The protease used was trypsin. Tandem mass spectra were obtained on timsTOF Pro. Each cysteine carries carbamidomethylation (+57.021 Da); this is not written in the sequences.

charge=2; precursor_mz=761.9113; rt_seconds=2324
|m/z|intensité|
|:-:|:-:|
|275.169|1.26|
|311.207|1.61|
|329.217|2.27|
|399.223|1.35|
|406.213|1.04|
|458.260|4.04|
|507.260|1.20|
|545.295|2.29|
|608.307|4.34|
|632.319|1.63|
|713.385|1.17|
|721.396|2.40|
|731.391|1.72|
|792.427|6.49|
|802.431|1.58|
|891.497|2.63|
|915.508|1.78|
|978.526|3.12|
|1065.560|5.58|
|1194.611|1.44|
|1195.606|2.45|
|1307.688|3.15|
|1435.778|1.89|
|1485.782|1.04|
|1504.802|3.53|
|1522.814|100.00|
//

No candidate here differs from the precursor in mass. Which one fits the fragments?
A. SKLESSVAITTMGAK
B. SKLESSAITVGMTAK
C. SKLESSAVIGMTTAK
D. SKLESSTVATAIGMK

Selected: A, SKLESSVAITTMGAK. Per candidate, the matched b and y ions number 19 for A, 11 for B, 14 for C and 10 for D.

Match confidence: confident, 99%
Marked peaks: 275.169 = y3; 311.207 = b3-H2O; 329.217 = b3; 406.213 = y4; 458.260 = b4; 507.260 = y5; 545.295 = b5; 608.307 = y6; 632.319 = b6; 713.385 = b7-H2O; 721.396 = y7; 731.391 = b7; 792.427 = y8; 802.431 = b8; 891.497 = y9; 915.508 = b9; 978.526 = y10; 1065.560 = y11; 1194.611 = y12; 1307.688 = y13; 1435.778 = y14; 1522.814 = precursor